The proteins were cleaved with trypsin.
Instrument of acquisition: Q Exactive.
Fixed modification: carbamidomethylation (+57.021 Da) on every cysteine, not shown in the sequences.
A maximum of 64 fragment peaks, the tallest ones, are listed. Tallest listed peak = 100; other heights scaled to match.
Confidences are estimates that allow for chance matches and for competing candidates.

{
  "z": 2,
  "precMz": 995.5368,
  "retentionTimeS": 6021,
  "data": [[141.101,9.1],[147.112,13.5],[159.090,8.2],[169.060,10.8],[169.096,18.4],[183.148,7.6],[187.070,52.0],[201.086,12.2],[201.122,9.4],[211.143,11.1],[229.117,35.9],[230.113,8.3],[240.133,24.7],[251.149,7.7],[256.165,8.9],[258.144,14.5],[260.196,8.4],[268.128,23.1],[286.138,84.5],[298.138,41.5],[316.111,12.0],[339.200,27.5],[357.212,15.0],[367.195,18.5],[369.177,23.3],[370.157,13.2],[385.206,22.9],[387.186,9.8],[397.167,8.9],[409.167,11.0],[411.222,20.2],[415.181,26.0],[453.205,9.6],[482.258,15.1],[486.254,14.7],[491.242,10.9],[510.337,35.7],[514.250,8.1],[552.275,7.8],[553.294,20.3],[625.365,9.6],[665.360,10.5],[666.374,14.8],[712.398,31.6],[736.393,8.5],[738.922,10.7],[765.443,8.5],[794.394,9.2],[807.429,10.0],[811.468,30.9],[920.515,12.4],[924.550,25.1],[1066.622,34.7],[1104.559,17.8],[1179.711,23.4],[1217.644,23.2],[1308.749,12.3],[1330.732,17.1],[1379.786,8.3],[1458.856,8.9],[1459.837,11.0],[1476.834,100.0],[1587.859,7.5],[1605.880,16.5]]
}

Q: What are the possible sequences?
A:
#1 EGVVEPAELAALVSDHLLK (0.90)

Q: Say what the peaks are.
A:
int PA-CO	141.101
y(1)	147.112
b(2)-H2O	169.060
int PA	169.096
b(2)	187.070
int AE	201.086
int VE-CO	201.122
int VE	229.117
int HL	251.149
int GVV	256.165
a(3)	258.144
y(2)	260.196
b(3)-H2O	268.128
b(3)	286.138
int EPA	298.138
a(4)	357.212
b(4)-H2O	367.195
b(4)	385.206
int PAEL	411.222
int SDHL	453.205
int PAELA	482.258
a(5)	486.254
y(4)	510.337
b(5)	514.250
int PAELAA	553.294
y(5)	625.365
y(6)	712.398
y(14)^2	738.922
y(7)	811.468
y(8)	924.550
y(10)	1066.622
y(11)	1179.711
y(12)	1308.749
y(13)	1379.786
y(14)	1476.834
y(15)-H2O	1587.859
y(15)	1605.880

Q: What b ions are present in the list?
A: b2, b3, b4 and b5.

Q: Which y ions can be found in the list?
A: y1, y2, y4, y5, y6, y7, y8, y10, y11, y12, y13, y14 and y15.

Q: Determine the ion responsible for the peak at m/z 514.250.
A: Assignment for m/z 514.250: b(5), i.e. the first 5 residues (EGVVE), charge 1+.

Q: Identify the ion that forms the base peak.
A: The peak at m/z 1476.834 is the ion y(14), which here means the last 14 residues (PAELAALVSDHLLK), charge 1+.